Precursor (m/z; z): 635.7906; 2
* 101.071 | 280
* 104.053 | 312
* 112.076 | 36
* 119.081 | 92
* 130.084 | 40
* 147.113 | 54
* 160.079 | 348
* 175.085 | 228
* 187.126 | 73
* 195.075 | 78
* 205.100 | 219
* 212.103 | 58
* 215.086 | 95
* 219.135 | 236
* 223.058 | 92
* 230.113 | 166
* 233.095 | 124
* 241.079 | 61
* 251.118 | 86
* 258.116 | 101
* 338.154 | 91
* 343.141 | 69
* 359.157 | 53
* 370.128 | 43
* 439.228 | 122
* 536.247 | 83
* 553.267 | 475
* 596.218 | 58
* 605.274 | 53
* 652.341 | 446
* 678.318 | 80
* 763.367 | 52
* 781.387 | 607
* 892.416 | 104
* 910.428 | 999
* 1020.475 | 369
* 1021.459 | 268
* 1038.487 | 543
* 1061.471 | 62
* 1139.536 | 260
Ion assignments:
- y_3 +TYR, 439.228
- y_4 +N, 553.267
- y_5 +V, 652.341
- y_6 +E, 781.387
- y_7 +E, 910.428
- y_8 +Q, 1038.487
- y_9 +T, 1139.536
- b_2 +MT, 233.095
- y_4-NH3, 536.247
- y_6-H2O, 763.367
- y_7-H2O, 892.416
- y_8-H2O, 1020.475
- y_8-NH3, 1021.459
- b_2-H2O, 215.086
- b_3-H2O, 343.141
- a_2, 205.100
- TQ-H2O internal, 212.103
- TQ internal, 230.113
- TQE internal, 359.157
- imm(Q), 101.071
- imm(M), 104.053
Peptide: MTQEEVNTYR
Est. probability: 99%
Competing matches: n/a
PTMs: none | Chemical formula: C52H83N15O20S | Calculated monoisotopic mass: 1269.5660 Da | Mass error: +0.5 ppm | Cleavages seen: 7 of 9 | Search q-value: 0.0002

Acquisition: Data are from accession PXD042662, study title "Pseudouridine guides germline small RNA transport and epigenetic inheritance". The sample was prepared from Arabidopsis thaliana. Recorded for this sample: extract: anti-GFP immunoprecipitation. Digestion was done with trypsin. The peptides were measured on Orbitrap Exploris 480.